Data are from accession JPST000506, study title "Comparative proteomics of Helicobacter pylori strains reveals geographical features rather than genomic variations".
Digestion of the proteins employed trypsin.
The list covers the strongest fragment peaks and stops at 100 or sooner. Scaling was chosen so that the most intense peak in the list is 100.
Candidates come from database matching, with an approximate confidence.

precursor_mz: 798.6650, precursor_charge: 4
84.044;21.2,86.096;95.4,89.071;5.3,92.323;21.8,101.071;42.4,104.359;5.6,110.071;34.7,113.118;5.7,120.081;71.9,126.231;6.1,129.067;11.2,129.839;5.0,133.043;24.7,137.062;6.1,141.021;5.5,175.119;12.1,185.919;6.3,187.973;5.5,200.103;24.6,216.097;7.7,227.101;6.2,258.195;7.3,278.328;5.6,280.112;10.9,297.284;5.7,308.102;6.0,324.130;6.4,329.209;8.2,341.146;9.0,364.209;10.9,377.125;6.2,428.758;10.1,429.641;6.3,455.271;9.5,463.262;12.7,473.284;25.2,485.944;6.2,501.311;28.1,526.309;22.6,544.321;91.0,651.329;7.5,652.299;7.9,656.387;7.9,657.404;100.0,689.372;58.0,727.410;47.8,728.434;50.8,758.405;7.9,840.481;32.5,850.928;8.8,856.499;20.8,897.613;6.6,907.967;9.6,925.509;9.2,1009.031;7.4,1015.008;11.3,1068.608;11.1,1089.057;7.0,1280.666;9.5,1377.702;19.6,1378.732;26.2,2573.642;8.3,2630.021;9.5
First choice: [+144.1021]-LGGTALAQC[+57.0215]FSQLGEHPPDLDLPENLVR
Confidence: 99%
Alternatives: -
Modifications: an iTRAQ 4-plex tag on the N-terminus and carbamidomethylation on C9
Chemical formula: C137[13C]3H223N38[15N]O44S
Error: +3.3 ppm
Backbone bonds with an ion: 15 of 27
Measured neutral mass: 3190.631 Da
Peak identities:
| m/z | ion |
|---|---|
| 84.044 | Imm-E-H2O |
| 86.096 | Imm-L/I |
| 101.071 | Imm-Q |
| 110.071 | Imm-H |
| 120.081 | Imm-F |
| 133.043 | Imm-C(cam) |
| 175.119 | y1 |
| 200.103 | AQ internal |
| 216.097 | SQ internal |
| 227.101 | PE internal |
| 258.195 | b1 |
| 324.130 | GEH internal |
| 341.146 | PEN internal |
| 364.209 | y6^2 |
| 455.271 | b4-H2O |
| 473.284 | b4 |
| 501.311 | y4 |
| 526.309 | b5-H2O |
| 544.321 | b5 |
| 657.404 | b6 |
| 689.372 | y12^2 |
| 727.410 | y6 |
| 728.434 | b7 |
| 840.481 | y7 |
| 850.928 | y15^2 |
| 856.499 | b8 |
| 907.967 | b16^2 |
| 1015.008 | y18^2 |
| 1068.608 | y9 |
| 1280.666 | y11 |